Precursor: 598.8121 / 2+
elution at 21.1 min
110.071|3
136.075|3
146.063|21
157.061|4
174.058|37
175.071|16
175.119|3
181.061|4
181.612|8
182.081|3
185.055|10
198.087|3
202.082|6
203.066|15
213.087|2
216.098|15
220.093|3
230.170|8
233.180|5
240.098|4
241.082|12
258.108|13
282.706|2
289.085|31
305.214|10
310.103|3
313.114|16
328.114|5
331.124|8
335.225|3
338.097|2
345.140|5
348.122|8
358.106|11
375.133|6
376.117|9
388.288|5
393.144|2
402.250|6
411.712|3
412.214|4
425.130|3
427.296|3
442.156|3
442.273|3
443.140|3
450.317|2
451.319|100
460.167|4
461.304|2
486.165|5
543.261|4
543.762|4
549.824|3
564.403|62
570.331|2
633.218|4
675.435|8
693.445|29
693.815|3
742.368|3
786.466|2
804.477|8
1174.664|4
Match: [+42.0106]-MDSQELK[+304.2071] (prob. 0.99)
Modified residues: acetylation on the N-terminus and a TMTpro tag on K7
Formula: C44[13C]7H86N10[15N]2O18S
Theoretical neutral mass: 1195.6079 Da
Mass error: +1.4 ppm
Matched intensity: 76%
Backbone bonds with an ion: 6 of 6
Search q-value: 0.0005
Observed mass: 1195.610 Da
What each peak is:
110.071|3 "unassigned"
136.075|3 "unassigned"
146.063|21 "a1"
157.061|4 "unassigned"
174.058|37 "b1"
175.071|16 "internal-DS-CO"
175.119|3 "unassigned"
181.061|4 "unassigned"
181.612|8 "unassigned"
182.081|3 "unassigned"
185.055|10 "internal-DS-H2O"
198.087|3 "internal-SQ-H2O"
202.082|6 "unassigned"
203.066|15 "internal-DS"
213.087|2 "unassigned"
216.098|15 "internal-SQ"
220.093|3 "unassigned"
230.170|8 "unassigned"
233.180|5 "unassigned"
240.098|4 "internal-QE-H2O"
241.082|12 "unassigned"
258.108|13 "internal-QE"
282.706|2 "unassigned"
289.085|31 "b2"
305.214|10 "intact tag"
310.103|3 "unassigned"
313.114|16 "internal-DSQ-H2O"
328.114|5 "unassigned"
331.124|8 "internal-DSQ"
335.225|3 "unassigned"
338.097|2 "unassigned"
345.140|5 "internal-SQE"
348.122|8 "a3"
358.106|11 "b3-H2O"
375.133|6 "unassigned"
376.117|9 "b3"
388.288|5 "unassigned"
393.144|2 "unassigned"
402.250|6 "y4-H2O++"
411.712|3 "unassigned"
412.214|4 "unassigned"
425.130|3 "unassigned"
427.296|3 "unassigned"
442.156|3 "unassigned"
442.273|3 "unassigned"
443.140|3 "unassigned"
450.317|2 "unassigned"
451.319|100 "y1"
460.167|4 "internal-DSQE"
461.304|2 "unassigned"
486.165|5 "b4-H2O"
543.261|4 "unassigned"
543.762|4 "unassigned"
549.824|3 "unassigned"
564.403|62 "y2"
570.331|2 "unassigned"
633.218|4 "b5"
675.435|8 "y3-H2O"
693.445|29 "y3"
693.815|3 "unassigned"
742.368|3 "unassigned"
786.466|2 "unassigned"
804.477|8 "y4-NH3"
1174.664|4 "unassigned"

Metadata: The sample was prepared from Homo sapiens. Urea lysis, reduction and alkylation, chloroform-methanol precipitation, LysC/trypsin digestion, TMT labelling, basic pH reversed-phase fractionation (96 concatenated to 24, 12 analysed), LC-MS/MS on Orbitrap Eclipse. Sample conditions: material: Merkel cell carcinoma cells. The proteins had been digested by trypsin. Note that the data were acquired on Orbitrap Eclipse with HCD fragmentation.